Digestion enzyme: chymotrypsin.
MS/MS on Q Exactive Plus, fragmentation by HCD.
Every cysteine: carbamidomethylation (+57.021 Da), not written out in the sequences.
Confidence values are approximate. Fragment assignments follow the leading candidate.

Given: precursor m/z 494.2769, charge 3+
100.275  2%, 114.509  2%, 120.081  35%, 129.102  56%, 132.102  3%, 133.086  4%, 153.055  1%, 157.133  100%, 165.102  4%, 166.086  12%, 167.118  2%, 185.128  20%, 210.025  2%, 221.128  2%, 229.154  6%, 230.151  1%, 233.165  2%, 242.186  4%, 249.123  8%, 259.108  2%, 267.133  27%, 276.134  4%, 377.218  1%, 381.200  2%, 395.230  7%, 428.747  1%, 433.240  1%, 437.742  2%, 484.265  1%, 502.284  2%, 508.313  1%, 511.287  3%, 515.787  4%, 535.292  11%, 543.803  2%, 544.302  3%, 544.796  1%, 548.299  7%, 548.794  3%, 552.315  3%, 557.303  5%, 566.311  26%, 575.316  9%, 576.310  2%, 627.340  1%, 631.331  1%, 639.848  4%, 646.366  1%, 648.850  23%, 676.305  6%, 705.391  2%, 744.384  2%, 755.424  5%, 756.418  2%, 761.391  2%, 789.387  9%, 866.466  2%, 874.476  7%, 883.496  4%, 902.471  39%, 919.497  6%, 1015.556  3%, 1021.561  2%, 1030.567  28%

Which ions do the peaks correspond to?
{"120.081": "imm. F", "157.133": "a2", "166.086": "y1", "167.118": "b2-18", "185.128": "b2", "230.151": "int(KT)", "242.186": "int(LK)", "249.123": "y2-18", "267.133": "y2", "276.134": "int(FQ)", "377.218": "y3-18", "395.230": "y3", "502.284": "y8-18(2+)", "508.313": "y4", "511.287": "y8(2+)", "535.292": "b9-17(2+)", "543.803": "b9(2+)", "566.311": "y9-18(2+)", "575.316": "y9(2+)", "639.848": "y10-18(2+)", "648.850": "y10(2+)", "705.391": "y11(2+)", "1021.561": "y8"}

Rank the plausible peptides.
AIFQERDLLKTF
Confidence: 99%

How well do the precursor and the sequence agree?
The calculated m/z is 494.2768, so the error is +0.2 ppm.

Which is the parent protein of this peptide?
3',5'-cyclic-AMP phosphodiesterase 4B (PDE4B, Q07343), residues 370 to 381.